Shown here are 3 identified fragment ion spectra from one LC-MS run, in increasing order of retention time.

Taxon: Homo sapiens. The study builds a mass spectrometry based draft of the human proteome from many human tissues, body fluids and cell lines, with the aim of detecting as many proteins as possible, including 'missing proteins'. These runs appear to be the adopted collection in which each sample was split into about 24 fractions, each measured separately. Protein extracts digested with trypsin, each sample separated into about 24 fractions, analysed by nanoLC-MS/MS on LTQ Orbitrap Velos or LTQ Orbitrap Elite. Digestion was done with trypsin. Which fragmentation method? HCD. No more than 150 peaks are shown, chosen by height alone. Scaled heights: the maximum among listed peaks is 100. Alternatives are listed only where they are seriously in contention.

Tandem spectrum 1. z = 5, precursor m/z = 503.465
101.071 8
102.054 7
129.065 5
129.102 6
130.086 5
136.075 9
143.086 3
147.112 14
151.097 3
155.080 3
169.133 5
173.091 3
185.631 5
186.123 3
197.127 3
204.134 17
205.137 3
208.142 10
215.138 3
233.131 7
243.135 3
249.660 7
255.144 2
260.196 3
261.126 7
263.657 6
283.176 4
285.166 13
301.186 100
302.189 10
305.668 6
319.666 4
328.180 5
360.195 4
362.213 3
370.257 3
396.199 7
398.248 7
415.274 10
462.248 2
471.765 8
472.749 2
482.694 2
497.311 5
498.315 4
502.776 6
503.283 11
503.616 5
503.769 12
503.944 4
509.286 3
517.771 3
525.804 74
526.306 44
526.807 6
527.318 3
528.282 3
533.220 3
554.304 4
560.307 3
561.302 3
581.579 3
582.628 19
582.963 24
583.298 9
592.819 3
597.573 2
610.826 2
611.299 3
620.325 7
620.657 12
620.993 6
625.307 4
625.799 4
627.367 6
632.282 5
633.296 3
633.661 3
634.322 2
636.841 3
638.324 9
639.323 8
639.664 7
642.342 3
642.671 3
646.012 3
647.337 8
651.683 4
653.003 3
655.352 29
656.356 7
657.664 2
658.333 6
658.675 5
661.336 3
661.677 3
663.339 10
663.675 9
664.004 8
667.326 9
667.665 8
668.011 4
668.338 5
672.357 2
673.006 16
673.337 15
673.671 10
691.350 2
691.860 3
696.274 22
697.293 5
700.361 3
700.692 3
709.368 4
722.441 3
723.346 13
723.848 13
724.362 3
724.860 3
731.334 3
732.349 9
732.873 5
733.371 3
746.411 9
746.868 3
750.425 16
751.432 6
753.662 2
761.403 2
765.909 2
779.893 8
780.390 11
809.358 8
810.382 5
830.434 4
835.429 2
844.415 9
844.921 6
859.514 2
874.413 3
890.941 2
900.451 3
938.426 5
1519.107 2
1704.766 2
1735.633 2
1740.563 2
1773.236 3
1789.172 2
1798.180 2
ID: GARLQEIYNRM[Oxidation]DPRAQTPVPGK
Assignment confidence: 99%
Not ruled out: none close
Share of listed intensity explained: 60%
Peak assignments: 101.071 is a2, 102.054 is imm. E, 129.065 is b2, 129.102 is y1-H2O, 130.086 is y1-NH3, 136.075 is imm. Y, 143.086 is b3 2+, 147.112 is y1, 151.097 is y3 2+, 155.080 is internal-PG, 169.133 is internal-PV-CO, 186.123 is y2-H2O, 197.127 is internal-PV, 204.134 is y2, 205.137 is y2 13C, 215.138 is internal-EI-CO, 243.135 is internal-EI, 255.144 is b5-NH3 2+, 263.657 is b5 2+, 283.176 is y3-H2O, 285.166 is b3, 301.186 is y3, 302.189 is y3 13C, 319.666 is b6-NH3 2+, 328.180 is b6 2+, 370.257 is a4, 398.248 is b4, 497.311 is y5, 509.286 is b5-NH3, 525.804 is y10 2+, 526.306 is y10 2+ 13C, 526.807 is y10 2+ 13C2, 528.282 is y14 3+, 554.304 is internal-PRAQT, 582.628 is y15 3+, 582.963 is y15 3+ 13C, 583.298 is y15 3+ 13C2, 592.819 is b10-NH3 2+, 620.325 is y16 3+, 620.657 is y16 3+ 13C, 620.993 is y16 3+ 13C2, 638.324 is b6-NH3, 655.352 is b6, 656.356 is b6 13C, 663.339 is y17 3+, 663.675 is y17 3+ 13C, 664.004 is y17 3+ 13C2, 673.006 is b17 3+, 673.337 is b17 3+ 13C, 673.671 is b17 3+ 13C2, 723.346 is b12-H2O 2+, 723.848 is b12-H2O 2+ 13C, 732.349 is b12 2+, 750.425 is b7-H2O, 751.432 is b7-H2O 13C

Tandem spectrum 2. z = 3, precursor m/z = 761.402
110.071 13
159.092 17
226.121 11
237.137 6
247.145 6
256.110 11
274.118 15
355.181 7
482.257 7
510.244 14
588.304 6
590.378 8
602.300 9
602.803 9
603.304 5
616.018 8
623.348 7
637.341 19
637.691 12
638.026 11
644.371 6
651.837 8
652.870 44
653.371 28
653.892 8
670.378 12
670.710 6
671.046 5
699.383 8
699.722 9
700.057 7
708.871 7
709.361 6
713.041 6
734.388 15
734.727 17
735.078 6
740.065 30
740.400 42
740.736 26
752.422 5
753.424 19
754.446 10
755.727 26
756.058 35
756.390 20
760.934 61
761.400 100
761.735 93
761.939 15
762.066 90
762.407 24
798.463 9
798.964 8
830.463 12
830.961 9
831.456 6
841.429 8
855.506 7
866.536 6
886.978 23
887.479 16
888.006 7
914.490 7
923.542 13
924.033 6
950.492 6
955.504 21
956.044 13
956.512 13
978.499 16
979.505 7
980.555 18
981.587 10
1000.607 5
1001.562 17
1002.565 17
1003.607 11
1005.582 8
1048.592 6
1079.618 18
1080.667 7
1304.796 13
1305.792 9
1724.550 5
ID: WSVHIAM[Oxidation]HPQVNIYSVTRK
Assignment confidence: 90%
Not ruled out: none close
Share of listed intensity explained: 57%
Peak assignments: 110.071 is imm. H, 159.092 is imm. W, 226.121 is internal-PQ, 256.110 is b2-H2O, 274.118 is b2, 355.181 is b3-H2O, 510.244 is b4, 637.341 is y16 3+, 652.870 is y11 2+, 653.371 is y11 2+ 13C, 740.065 is parent-CH4SO 3+, 740.400 is parent-CH4SO 3+ 13C, 740.736 is parent-CH4SO 3+ 13C2, 753.424 is y6, 755.727 is parent-NH3 3+, 756.058 is parent-NH3 3+ 13C, 756.390 is parent-NH3 3+ 13C2, 761.400 is parent 3+, 761.735 is parent 3+ 13C, 762.066 is parent 3+ 13C2, 762.407 is parent 3+ 13C3, 886.978 is y15 2+, 887.479 is y15 2+ 13C, 955.504 is y16 2+, 980.555 is y8, 1079.618 is y9

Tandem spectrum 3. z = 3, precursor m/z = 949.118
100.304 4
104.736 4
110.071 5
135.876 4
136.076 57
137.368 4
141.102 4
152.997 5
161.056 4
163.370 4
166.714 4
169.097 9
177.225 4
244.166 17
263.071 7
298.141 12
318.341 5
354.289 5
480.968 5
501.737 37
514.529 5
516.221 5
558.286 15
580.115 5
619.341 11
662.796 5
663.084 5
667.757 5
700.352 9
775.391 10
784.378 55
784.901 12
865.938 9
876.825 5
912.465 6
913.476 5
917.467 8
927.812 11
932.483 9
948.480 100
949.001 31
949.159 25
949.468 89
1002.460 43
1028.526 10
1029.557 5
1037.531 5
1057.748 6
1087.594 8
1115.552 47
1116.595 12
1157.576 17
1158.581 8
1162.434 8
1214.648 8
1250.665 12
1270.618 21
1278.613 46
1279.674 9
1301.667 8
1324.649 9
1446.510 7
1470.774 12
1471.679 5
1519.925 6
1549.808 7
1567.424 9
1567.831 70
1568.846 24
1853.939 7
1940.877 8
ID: DM[Oxidation]IIRGGENIYPAELEDFFHTHPK
Assignment confidence: 90%
Not ruled out: none close
Share of listed intensity explained: 36%
Peak assignments: 110.071 is imm. H, 136.076 is imm. Y, 141.102 is internal-PA-CO, 169.097 is internal-PA, 244.166 is y2, 263.071 is b2, 298.141 is internal-PAE, 501.737 is b9 2+, 558.286 is b10 2+, 619.341 is y5, 784.378 is y13 2+, 1002.460 is b9, 1115.552 is b10, 1270.618 is y10, 1278.613 is b11